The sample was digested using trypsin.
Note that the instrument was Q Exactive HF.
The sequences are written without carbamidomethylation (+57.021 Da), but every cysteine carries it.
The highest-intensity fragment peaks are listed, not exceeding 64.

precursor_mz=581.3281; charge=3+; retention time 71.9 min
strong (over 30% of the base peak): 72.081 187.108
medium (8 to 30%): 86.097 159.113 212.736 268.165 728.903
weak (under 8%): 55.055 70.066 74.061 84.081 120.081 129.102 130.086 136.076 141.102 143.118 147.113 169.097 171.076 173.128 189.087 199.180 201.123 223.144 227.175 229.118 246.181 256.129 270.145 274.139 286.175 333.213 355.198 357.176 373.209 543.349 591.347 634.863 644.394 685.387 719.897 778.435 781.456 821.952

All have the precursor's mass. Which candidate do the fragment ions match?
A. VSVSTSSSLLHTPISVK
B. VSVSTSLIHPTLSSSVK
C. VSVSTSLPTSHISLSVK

Answer: A

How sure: 0.99
Ions assigned: immonium P at 70.066; immonium V at 72.081; y1++ at 74.061; immonium K-NH3 at 84.081; immonium L/I at 86.097; y1-H2O at 129.102; y1-NH3 at 130.086; y1 at 147.113; a2 at 159.113; b2-H2O at 169.097; internal ST-H2O at 171.076; internal SL-CO at 173.128; b2 at 187.108; internal ST at 189.087; internal LL-CO at 199.180; internal SL at 201.123; internal LL at 227.175; y2 at 246.181; internal SVS-H2O at 256.129; b3-H2O at 268.165; internal SVS at 274.139; b3 at 286.175; y3 at 333.213; b4-H2O at 355.198; b4 at 373.209; y5 at 543.349; y11++ at 591.347; y12++ at 634.863; y6 at 644.394; y13++ at 685.387; y14-H2O++ at 719.897; y14++ at 728.903; y15++ at 778.435; y7 at 781.456; y16++ at 821.952